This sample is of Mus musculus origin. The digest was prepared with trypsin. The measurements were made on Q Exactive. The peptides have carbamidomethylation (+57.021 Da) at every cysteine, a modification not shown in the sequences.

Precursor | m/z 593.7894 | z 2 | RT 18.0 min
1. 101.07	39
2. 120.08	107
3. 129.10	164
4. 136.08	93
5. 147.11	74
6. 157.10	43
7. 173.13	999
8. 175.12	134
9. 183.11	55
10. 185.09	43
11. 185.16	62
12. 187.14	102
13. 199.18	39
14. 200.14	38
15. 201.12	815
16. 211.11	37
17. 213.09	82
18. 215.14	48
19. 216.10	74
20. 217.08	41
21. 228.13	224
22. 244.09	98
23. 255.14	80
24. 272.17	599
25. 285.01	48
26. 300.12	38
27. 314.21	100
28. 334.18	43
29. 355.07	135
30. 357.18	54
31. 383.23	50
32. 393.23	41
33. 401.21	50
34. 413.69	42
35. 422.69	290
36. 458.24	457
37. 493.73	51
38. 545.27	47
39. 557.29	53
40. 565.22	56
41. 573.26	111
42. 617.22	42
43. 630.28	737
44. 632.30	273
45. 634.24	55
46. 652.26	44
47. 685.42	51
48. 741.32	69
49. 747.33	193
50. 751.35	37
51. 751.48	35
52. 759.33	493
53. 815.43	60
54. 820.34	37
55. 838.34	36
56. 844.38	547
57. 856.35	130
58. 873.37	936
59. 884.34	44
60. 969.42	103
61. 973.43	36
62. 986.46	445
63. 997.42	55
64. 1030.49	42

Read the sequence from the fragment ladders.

From precursor m/z 593.7894 and charge 2+, the neutral mass comes to 1185.564 Da.

With water plus a proton (19.018) as the starting point, the y ladder from the C-terminus reads:
y1 175.12: +156.10 = R
y2 272.17: +97.05 = P
y3 401.21: +129.04 = E
y4 458.24: +57.03 = G
y5 573.26: +115.02 = D
y6 630.28: +57.02 = G
y7 759.33: +129.05 = E
y8 873.37: +114.04 = N
y9 986.46: +113.09 = L/I
Last y -> MH+ (whole peptide): 200.11 = a gap consistent with L/I + S, or T + V

b fragments, read from the N-terminus, starting with one proton (1.007):
b2 201.12: +200.11 = a gap consistent with L/I + S, or T + V
b3 314.21: +113.09 = L/I
b5 557.29: +243.08 = a gap consistent with D + Q, or E + N

From these steps alone: [200.11]LNEGDGEPR. Each L may be isoleucine.

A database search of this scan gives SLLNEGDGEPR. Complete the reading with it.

200.11 Da is SL, whose residues add up to 200.116.
Its calculated mass is 1185.563 Da, and the precursor gives 1185.564.

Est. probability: 99%
Marked peaks:
  173.13 a2
  175.12 y1
  183.11 b2-18
  200.14 int LN-28
  201.12 b2
  216.10 int NE-28
  228.13 int LN
  244.09 int NE
  255.14 y2-17
  272.17 y2
  314.21 b3
  357.18 int LNE
  401.21 y3
  458.24 y4
  493.73 y9^2+
  557.29 b5
  573.26 y5
  630.28 y6
  741.32 y7-18
  759.33 y7
  856.35 y8-17
  873.37 y8
  969.42 y9-17
  986.46 y9